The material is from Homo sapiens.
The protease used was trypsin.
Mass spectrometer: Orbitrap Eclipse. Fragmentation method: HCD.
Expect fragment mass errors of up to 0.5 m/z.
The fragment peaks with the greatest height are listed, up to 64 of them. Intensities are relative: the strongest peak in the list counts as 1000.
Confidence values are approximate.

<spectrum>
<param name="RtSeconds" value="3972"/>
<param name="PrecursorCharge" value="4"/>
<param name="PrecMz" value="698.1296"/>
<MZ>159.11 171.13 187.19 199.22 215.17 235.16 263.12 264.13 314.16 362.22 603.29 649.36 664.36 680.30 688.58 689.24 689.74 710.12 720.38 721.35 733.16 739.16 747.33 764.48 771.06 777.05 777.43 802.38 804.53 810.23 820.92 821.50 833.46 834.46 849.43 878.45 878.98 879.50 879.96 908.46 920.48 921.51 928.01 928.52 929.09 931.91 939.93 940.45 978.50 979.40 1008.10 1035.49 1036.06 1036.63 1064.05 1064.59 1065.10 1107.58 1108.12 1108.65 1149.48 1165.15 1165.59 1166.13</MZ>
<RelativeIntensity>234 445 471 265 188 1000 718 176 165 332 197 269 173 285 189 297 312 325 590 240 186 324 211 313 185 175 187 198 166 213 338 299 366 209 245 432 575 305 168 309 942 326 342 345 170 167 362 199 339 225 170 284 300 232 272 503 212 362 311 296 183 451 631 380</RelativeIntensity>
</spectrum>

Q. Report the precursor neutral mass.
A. (m/z − 1.00728) × 4 = 2788.489 Da.

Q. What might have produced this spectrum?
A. YVVVDSGGGTVDLTVHQIRLPEGHLK
Confidence: 0.99

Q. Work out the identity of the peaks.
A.
199.22 y3²⁺ +HLK
680.30 y6 +PEG
664.36 y11²⁺
764.48 y13²⁺ +TV
820.92 y14²⁺ +L
878.98 y15²⁺ +D
928.52 y16²⁺ +V
978.50 y17²⁺ +T
1036.06 y19²⁺ +GG
1064.05 y20²⁺ +G
710.12 y20³⁺
1107.58 y21²⁺ +S
1165.59 y22²⁺ +D
810.23 y23³⁺ +V
263.12 b2 +YV
362.22 b3 +V
720.38 b7
777.43 b8 +G
1149.48 b12
235.16 a2
721.35 b7 13C

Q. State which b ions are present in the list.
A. b2, b3, b7, b8 and b12.

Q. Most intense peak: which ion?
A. The peak at m/z 235.16 is a2: the first 2 residues (YV), charge 1+, minus CO.